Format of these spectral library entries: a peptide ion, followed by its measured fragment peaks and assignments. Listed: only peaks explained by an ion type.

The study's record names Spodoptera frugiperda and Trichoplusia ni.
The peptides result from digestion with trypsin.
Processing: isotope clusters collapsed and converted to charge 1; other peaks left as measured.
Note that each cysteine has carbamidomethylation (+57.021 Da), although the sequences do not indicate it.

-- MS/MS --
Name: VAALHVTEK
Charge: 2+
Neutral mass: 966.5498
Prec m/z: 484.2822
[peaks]
129.103  100 y1-H2O
130.087  100 y1-NH3
143.081  15 int AA
143.118  420 a2
147.113  143 y1
171.113  473 b2
209.140  82 int HV-CO
237.135  121 int HV
242.150  234 b3
251.151  64 int LH
258.144  57 y2-H2O
276.154  51 y2
320.170  14 int HVT-H2O
322.188  246 int ALH
338.182  17 int HVT
350.219  47 int LHV
377.203  252 y3
390.223  14 y7-H2O²⁺
421.259  112 int ALHV
451.267  15 int LHVT
464.299  90 a5
467.223  53 int HVTE
476.273  294 y4
492.294  224 b5
591.358  50 b6
613.331  780 y5
726.414  450 y6
779.442  17 y7-H2O
797.453  999 y7
850.474  34 y8-H2O
868.491  980 y8
967.557  201 precursor
How sure: 99%

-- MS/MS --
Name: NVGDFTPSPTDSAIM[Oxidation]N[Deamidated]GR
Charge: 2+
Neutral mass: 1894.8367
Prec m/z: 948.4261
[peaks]
120.081  50 immonium F
186.124  274 a2
199.108  23 int TP
214.119  179 b2
232.141  393 y2
249.123  32 int FT
272.125  28 int VGD
347.167  77 y3
386.168  98 b4
421.174  41 int GDFT
494.209  29 y4
533.234  29 b5
631.787  29 y12²⁺
634.282  27 b6
682.321  23 y13²⁺
701.355  74 y7-CH4SO
765.363  123 y7
1014.483  142 y10-CH4SO
1078.495  210 y10
1165.525  68 y11
1198.572  686 y12-CH4SO
1244.549  42 y12-H2O
1262.567  999 y12
1299.625  107 y13-CH4SO
1363.618  160 y13
1682.731  50 y16
How sure: 99%